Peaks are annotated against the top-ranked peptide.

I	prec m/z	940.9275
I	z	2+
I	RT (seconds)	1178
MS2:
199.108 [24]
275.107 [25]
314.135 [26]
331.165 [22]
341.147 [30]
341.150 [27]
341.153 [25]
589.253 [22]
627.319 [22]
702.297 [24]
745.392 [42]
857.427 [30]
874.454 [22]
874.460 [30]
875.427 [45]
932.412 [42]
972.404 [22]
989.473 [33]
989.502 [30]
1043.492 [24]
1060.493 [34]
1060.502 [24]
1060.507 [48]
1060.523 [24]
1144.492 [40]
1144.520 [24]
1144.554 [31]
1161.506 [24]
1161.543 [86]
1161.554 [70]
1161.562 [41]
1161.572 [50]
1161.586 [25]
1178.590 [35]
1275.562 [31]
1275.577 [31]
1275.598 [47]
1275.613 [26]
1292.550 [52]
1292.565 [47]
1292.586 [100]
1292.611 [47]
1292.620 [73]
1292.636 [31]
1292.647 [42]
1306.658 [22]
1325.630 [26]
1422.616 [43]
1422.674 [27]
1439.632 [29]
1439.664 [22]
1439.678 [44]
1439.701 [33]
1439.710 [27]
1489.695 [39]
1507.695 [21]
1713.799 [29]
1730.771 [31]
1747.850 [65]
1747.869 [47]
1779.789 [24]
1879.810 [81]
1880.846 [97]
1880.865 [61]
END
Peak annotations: 745.392 -> y(6)+, 874.454 -> y(7)+ +E, 989.473 -> y(8)+ +D, 1060.502 -> y(9)+ +A, 1161.554 -> y(10)+ +T, 1292.586 -> y(11)+ +M, 1439.664 -> y(12)+ +F, 1779.789 -> y(15)+ +PDQ, 199.108 -> b(2)+ +TP, 314.135 -> b(3)+ +D, 589.253 -> b(5)+ +QF, 1507.695 -> b(13)+, 627.319 -> y(5)-NH3+, 857.427 -> y(7)-NH3+, 1043.492 -> y(9)-NH3+, 1144.520 -> y(10)-NH3+, 1275.562 -> y(11)-NH3+, 1422.616 -> y(12)-NH3+, 702.297 -> b(6)-H2O+, 1730.771 -> b(15)-H2O+, 932.412 -> p-NH3++, 1880.846 -> p+, 341.147 -> PDQ internal
What it could be:
* TPDQFMTADETRNLQN, 0.98
Mods: none; Molecular formula: C77H121N23O30S; Explained intensity: 34%; Bond coverage: 11 of 15; Organism: Homo sapiens; Order not fixed by the main ion series: T11-N13, L14-N16

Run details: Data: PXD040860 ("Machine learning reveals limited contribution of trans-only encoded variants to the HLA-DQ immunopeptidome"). Taxonomy: Homo sapiens. Sample details: run type: fraction series; strain: IHW09100; material: HLA-homozygous B lymphoblastoid cells; medium: RPMI with 15% fetal bovine serum and sodium pyruvate; extract: HLA-DQ-bound peptides (SPVL3 antibody affinity eluate); fraction: RP-HPLC fraction 19. The spectra come from peptides that were not subjected to protease digestion. Instrument used: TripleTOF 5600.